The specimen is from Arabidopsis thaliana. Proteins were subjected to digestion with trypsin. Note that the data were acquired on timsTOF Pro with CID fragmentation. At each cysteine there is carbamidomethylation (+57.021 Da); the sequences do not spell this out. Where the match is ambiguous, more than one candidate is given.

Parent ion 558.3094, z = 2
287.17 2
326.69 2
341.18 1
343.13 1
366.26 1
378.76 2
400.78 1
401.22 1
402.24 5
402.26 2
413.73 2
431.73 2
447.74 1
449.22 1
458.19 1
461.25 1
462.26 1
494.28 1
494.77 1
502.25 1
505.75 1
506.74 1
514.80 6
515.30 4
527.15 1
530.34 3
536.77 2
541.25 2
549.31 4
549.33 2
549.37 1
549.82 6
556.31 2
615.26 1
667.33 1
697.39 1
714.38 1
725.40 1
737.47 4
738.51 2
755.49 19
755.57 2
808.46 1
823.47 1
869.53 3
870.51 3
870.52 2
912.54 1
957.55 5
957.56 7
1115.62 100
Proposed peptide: SASDPKKPTGK (firm, 99%)
Elemental formula: C47H82N14O17
Monoisotopic mass: 1114.5982 Da
Bonds covered: 7 of 10
Observed mass: 1114.604 Da
Assignments: {"y3-H2O": 287.17, "b4-H2O": 343.13, "y4": 402.24, "b9-H2O++": 447.74, "b5": 458.19, "y10++": 514.80, "y5": 530.34, "precursor-H2O++": 549.31, "b7": 714.38, "y7": 755.49, "y8": 870.51, "y9": 957.55, "precursor": 1115.62}